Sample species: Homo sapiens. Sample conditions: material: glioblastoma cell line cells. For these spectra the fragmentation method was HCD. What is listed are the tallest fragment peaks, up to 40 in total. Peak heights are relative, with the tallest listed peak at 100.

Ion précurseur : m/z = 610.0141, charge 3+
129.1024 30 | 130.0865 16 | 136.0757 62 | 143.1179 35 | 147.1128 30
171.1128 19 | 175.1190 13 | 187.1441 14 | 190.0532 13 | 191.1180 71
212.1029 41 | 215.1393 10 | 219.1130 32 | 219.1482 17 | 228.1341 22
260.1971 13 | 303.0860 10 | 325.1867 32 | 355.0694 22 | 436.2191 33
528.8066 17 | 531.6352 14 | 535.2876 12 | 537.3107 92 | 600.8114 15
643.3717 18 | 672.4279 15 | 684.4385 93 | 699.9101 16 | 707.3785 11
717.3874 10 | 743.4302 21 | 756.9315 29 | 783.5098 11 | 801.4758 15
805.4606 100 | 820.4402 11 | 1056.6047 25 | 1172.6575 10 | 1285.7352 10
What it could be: {"FAPNILENKEGLELLK": "confident"}
Error: +3.4 ppm; From protein: Alpha-enolase (ENO1, P06733); Protein positions: 213-228; Protein's organism: Homo sapiens; Order taken from the database: F1-A2, E7-K9, G11-E13
Peak labels: y1 = 147.1128, y2 = 260.1971, y3^2+ = 187.1441, y6 = 672.4279, y7 = 801.4758, y10 = 1172.6575, y11 = 1285.7352, y11^2+ = 643.3717, y12^2+ = 699.9101, y13^2+ = 756.9315, y14^2+ = 805.4606, y14^3+ = 537.3107, b2 = 219.1130, y1-H2O = 129.1024, y1-NH3 = 130.0865, a2 = 191.1180, int(PNI) = 325.1867